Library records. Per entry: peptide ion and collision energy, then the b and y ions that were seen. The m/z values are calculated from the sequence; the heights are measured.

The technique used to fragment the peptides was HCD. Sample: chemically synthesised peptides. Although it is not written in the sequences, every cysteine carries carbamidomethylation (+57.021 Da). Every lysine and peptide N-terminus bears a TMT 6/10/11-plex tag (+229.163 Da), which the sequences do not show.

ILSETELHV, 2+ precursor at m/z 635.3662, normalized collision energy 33
1. 255.145=83.98% = y(2)
2. 343.254=11.00% = b(1)
3. 368.229=15.00% = y(3)
4. 456.338=11.00% = b(2)
5. 543.370=3.00% = b(3)
6. 576.827=43.99% = b(8)²⁺
7. 598.320=2.00% = y(5)
8. 672.413=13.00% = b(4)
9. 773.461=15.00% = b(5)
10. 902.503=91.99% = b(6)
11. 927.478=3.00% = y(8)
12. 1015.587=100.00% = b(7)

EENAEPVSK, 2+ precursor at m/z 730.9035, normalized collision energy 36
1. 359.213=26.00% = b(1)
2. 376.276=26.00% = y(1)
3. 463.308=31.01% = y(2)
4. 488.255=9.00% = b(2)
5. 602.298=25.00% = b(3)
6. 659.429=100.00% = y(4)
7. 673.335=23.00% = b(4)
8. 788.472=9.00% = y(5)
9. 802.378=97.02% = b(5)
10. 859.509=6.00% = y(6)
11. 973.552=11.00% = y(7)
12. 998.499=9.00% = b(7)
13. 1102.594=11.00% = y(8)

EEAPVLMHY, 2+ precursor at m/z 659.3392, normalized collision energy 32
1. 319.140=58.98% = y(2)
2. 359.213=5.00% = b(1)
3. 450.181=10.00% = y(3)
4. 488.255=13.00% = b(2)
5. 559.292=38.99% = b(3)
6. 563.265=4.00% = y(4)
7. 568.802=7.00% = b(8)²⁺
8. 656.345=9.00% = b(4)
9. 755.414=73.00% = b(5)
10. 759.386=2.00% = y(6)
11. 868.498=100.00% = b(6)
12. 999.538=75.00% = b(7)

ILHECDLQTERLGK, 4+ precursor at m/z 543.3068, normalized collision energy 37
1. 297.202=36.01% = b(3)²⁺
2. 343.254=29.00% = b(1)
3. 351.745=10.00% = y(4)²⁺
4. 361.724=20.00% = b(4)²⁺
5. 376.276=4.00% = y(1)
6. 416.266=4.00% = y(5)²⁺
7. 433.297=18.01% = y(2)
8. 441.739=8.00% = b(5)²⁺
9. 456.338=100.00% = b(2)
10. 466.790=18.01% = y(6)²⁺
11. 499.252=41.99% = b(6)²⁺
12. 530.819=29.00% = y(7)²⁺
13. 542.282=3.00% = b(11)³⁺
14. 546.381=13.00% = y(3)
15. 555.794=6.00% = b(7)²⁺
16. 572.296=9.00% = y(12)³⁺
17. 587.361=49.00% = y(8)²⁺
18. 593.397=23.00% = b(3)
19. 598.984=1.00% = b(13)³⁺
20. 609.991=2.00% = y(13)³⁺
21. 619.824=4.00% = b(8)²⁺
22. 644.875=35.01% = y(9)²⁺
23. 722.440=5.00% = b(4)
24. 724.890=50.00% = y(10)²⁺
25. 789.411=33.01% = y(11)²⁺
26. 857.941=3.00% = y(12)²⁺
27. 997.497=2.00% = b(6)

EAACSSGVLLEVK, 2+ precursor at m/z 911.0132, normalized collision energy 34
1. 359.213=71.00% = b(1)
2. 376.276=100.00% = y(1)
3. 430.250=54.98% = b(2)
4. 475.344=72.02% = y(2)
5. 501.287=45.00% = b(3)
6. 604.387=43.99% = y(3)
7. 661.318=28.00% = b(4)
8. 717.471=32.01% = y(4)
9. 748.350=18.01% = b(5)
10. 830.555=33.01% = y(5)
11. 835.382=15.00% = b(6)
12. 892.403=31.01% = b(7)
13. 929.623=5.00% = y(6)
14. 986.645=14.00% = y(7)
15. 991.472=41.99% = b(8)
16. 1073.677=10.00% = y(8)
17. 1104.556=32.01% = b(9)
18. 1160.709=13.00% = y(9)
19. 1217.640=18.99% = b(10)
20. 1320.740=12.00% = y(10)
21. 1346.682=22.00% = b(11)
22. 1391.777=8.00% = y(11)
23. 1445.751=9.00% = b(12)
24. 1462.814=9.00% = y(12)

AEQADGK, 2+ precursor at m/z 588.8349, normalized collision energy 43
1. 301.207=35.01% = b(1)
2. 376.276=17.00% = y(1)
3. 430.250=37.01% = b(2)
4. 433.297=100.00% = y(2)
5. 548.324=17.00% = y(3)
6. 558.308=31.01% = b(3)
7. 619.361=23.00% = y(4)
8. 629.346=11.00% = b(4)
9. 744.373=56.01% = b(5)
10. 747.420=12.00% = y(5)
11. 876.462=9.00% = y(6)

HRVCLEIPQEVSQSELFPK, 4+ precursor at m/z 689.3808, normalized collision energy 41
1. 237.168=13.00% = y(2)²⁺
2. 310.702=1.00% = y(3)²⁺
3. 342.190=1.00% = b(6)³⁺
4. 367.229=2.00% = b(1)
5. 376.276=33.01% = y(1)
6. 448.260=1.00% = b(5)²⁺
7. 473.328=100.00% = y(2)
8. 512.782=36.01% = b(6)²⁺
9. 523.330=1.00% = b(2)
10. 569.324=50.00% = b(7)²⁺
11. 617.850=9.00% = b(8)²⁺
12. 620.397=17.00% = y(3)
13. 622.399=1.00% = b(3)
14. 681.879=28.00% = b(9)²⁺
15. 733.481=3.00% = y(4)
16. 746.401=39.99% = b(10)²⁺
17. 795.935=9.00% = b(11)²⁺
18. 839.451=3.00% = b(12)²⁺
19. 862.524=2.00% = y(5)
20. 895.513=2.00% = b(5)
21. 903.480=2.00% = b(13)²⁺
22. 946.996=1.00% = b(14)²⁺
23. 949.556=2.00% = y(6)
24. 1011.517=2.00% = b(15)²⁺
25. 1024.556=13.00% = b(6)
26. 1137.640=12.00% = b(7)
27. 1491.794=1.00% = b(10)

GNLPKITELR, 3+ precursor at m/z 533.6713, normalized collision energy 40
1. 175.119=50.98% = y(1)
2. 287.192=6.00% = b(1)
3. 288.203=100.00% = y(2)
4. 401.235=28.00% = b(2)
5. 417.246=3.00% = y(3)
6. 484.818=47.00% = b(5)²⁺
7. 514.319=26.00% = b(3)
8. 518.293=5.00% = y(4)
9. 541.360=21.00% = b(6)²⁺
10. 543.348=20.00% = y(7)²⁺
11. 591.884=21.00% = b(7)²⁺
12. 599.890=5.00% = y(8)²⁺
13. 611.371=1.00% = b(4)
14. 631.377=3.00% = y(5)
15. 656.405=68.02% = b(8)²⁺
16. 656.911=39.99% = y(9)²⁺
17. 712.948=17.00% = b(9)²⁺
18. 1085.688=4.00% = y(7)

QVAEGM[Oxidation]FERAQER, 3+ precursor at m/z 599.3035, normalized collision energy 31
1. 120.081=30.00% = Imm-F
2. 175.119=100.00% = y(1)
3. 330.183=50.00% = y(5)²⁺
4. 358.229=30.00% = b(1)
5. 432.220=10.00% = y(3)
6. 457.297=20.00% = b(2)
7. 503.257=30.00% = y(4)
8. 528.334=30.00% = b(3)
9. 570.267=50.00% = y(9)²⁺
10. 657.377=60.01% = b(4)
11. 714.398=39.99% = b(5)
12. 719.841=20.00% = y(12)²⁺
13. 746.874=20.00% = b(11)²⁺
14. 788.401=89.99% = y(6)
15. 811.396=50.00% = b(12)²⁺
16. 861.434=20.00% = b(6)

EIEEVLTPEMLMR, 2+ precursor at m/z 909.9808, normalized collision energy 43
1. 175.119=54.98% = y(1)
2. 306.159=11.00% = y(2)
3. 359.213=100.00% = b(1)
4. 419.243=7.00% = y(3)
5. 472.297=26.00% = b(2)
6. 550.284=30.00% = y(4)
7. 601.339=37.01% = b(3)
8. 674.336=1.00% = y(11)²⁺
9. 679.327=2.00% = y(5)
10. 730.382=75.00% = b(4)
11. 776.379=18.01% = y(6)
12. 829.450=45.00% = b(5)
13. 877.427=5.00% = y(7)
14. 942.535=18.99% = b(6)
15. 990.511=7.00% = y(8)
16. 1043.582=10.00% = b(7)
17. 1089.579=8.00% = y(9)
18. 1218.622=6.00% = y(10)
19. 1269.678=2.00% = b(9)
20. 1347.665=5.00% = y(11)
21. 1460.749=6.00% = y(12)